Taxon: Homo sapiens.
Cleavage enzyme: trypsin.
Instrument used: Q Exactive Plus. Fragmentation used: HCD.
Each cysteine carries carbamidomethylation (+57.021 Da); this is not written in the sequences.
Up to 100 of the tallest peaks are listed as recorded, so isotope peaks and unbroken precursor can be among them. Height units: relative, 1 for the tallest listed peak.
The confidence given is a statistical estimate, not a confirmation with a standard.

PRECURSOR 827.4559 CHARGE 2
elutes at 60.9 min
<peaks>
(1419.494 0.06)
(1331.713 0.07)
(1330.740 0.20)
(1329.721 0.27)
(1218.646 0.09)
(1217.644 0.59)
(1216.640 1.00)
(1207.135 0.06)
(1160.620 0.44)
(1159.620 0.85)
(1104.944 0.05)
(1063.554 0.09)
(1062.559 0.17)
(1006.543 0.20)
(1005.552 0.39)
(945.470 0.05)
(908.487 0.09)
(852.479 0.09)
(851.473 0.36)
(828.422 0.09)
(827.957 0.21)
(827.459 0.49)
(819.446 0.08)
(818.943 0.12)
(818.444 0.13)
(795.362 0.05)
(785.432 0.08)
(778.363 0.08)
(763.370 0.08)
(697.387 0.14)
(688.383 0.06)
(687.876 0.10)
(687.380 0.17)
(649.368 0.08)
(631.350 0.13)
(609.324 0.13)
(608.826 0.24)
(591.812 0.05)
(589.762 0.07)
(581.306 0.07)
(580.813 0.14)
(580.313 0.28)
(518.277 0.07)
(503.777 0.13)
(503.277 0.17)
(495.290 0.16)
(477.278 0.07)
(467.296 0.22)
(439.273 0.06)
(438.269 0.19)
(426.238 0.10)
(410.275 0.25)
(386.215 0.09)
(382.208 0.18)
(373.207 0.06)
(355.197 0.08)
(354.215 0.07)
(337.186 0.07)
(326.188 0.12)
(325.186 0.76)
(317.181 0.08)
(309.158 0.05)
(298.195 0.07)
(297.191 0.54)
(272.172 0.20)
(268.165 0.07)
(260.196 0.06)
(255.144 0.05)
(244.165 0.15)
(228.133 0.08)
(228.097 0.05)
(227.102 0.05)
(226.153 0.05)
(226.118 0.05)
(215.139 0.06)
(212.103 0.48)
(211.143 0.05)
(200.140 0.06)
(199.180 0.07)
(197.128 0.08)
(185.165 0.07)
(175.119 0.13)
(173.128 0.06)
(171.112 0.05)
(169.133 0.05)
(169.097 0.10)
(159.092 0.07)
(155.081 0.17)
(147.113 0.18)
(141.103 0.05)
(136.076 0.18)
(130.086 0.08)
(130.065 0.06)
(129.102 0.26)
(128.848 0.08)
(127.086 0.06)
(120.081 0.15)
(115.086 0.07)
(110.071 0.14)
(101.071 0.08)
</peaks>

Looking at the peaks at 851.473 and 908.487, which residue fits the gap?
For a gap of 57.014, the match is glycine (G), with residue mass 57.021.

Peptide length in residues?
Length: 18 residues.

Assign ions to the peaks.
175.119 → y1 +R
272.172 → y2 +P
386.215 → y3 +N
851.473 → y8
908.487 → y9 +G
1005.552 → y10 +P
503.277 → y10²⁺
1062.559 → y11 +G
1159.620 → y12 +P
580.313 → y12²⁺
1216.640 → y13 +G
608.826 → y13²⁺
1329.721 → y14 +L
155.081 → b2 +PG
212.103 → b3 +G
325.186 → b4 +L
438.269 → b5 +L
495.290 → b6 +G
649.368 → b8 +PG
255.144 → y2-NH3
477.278 → b6-H2O
631.350 → b8-H2O
785.432 → b10-H2O
127.086 → a2
297.191 → a4
410.275 → a5
467.296 → a6
818.444 → precursor-H2O²⁺
827.459 → precursor²⁺
171.112 → internal-GL
197.128 → internal-TL-H2O
200.140 → internal-LN-CO
215.139 → internal-TL
228.133 → internal-LN
268.165 → internal-LGP
309.158 → internal-GPGP
298.195 → a4 13C
326.188 → b4 13C
439.273 → b5 13C
503.777 → y10²⁺ 13C
580.813 → y12²⁺ 13C
609.324 → y13²⁺ 13C
818.943 → precursor-H2O²⁺ 13C
819.446 → precursor-H2O²⁺ 13C2
827.957 → precursor²⁺ 13C
852.479 → y8 13C
1063.554 → y11 13C
1160.620 → y12 13C
1217.644 → y13 13C
1218.646 → y13 13C2

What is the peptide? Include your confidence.
PGGLLGPGPGPGPTLNPR
Conf.: high

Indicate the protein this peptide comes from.
Decreased expression in renal and prostate cancer protein (DERPC, P0CG12), residues 115 to 132.

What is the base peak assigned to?
The ion y13 accounts for m/z 1216.640: the last 13 residues (GPGPGPGPTLNPR), charge 1+.